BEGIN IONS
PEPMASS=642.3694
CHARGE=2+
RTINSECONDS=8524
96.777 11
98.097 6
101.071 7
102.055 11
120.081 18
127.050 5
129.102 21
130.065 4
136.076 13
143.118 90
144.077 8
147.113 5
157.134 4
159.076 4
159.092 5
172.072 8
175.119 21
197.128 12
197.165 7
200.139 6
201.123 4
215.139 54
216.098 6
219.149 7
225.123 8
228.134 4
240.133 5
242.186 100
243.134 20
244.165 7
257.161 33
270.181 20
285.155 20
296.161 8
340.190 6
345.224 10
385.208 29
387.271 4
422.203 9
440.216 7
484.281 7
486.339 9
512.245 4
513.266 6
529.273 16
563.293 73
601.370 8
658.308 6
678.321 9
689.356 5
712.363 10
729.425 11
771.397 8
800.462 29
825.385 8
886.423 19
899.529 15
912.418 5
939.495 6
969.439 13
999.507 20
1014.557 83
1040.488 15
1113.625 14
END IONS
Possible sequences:
* [+57.0215]-LVDVAQDVIVR | 80%
* other | 20%
Precursor neutral mass: 1282.724 Da
Fragment annotation:
* 101.07 = Imm-Q
* 143.12 = a1
* 175.12 = y1
* 242.19 = a2
* 257.16 = y2-NH3
* 270.18 = b2
* 385.21 = b3
* 387.27 = y3
* 484.28 = b4
* 486.34 = y4
* 601.37 = y5
* 729.43 = y6
* 800.46 = y7
* 899.53 = y8
* 1014.56 = y9
* 1113.63 = y10

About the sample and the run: The enzyme used for digestion was trypsin. Mass spectrometer: Q Exactive. Fragmentation method: HCD.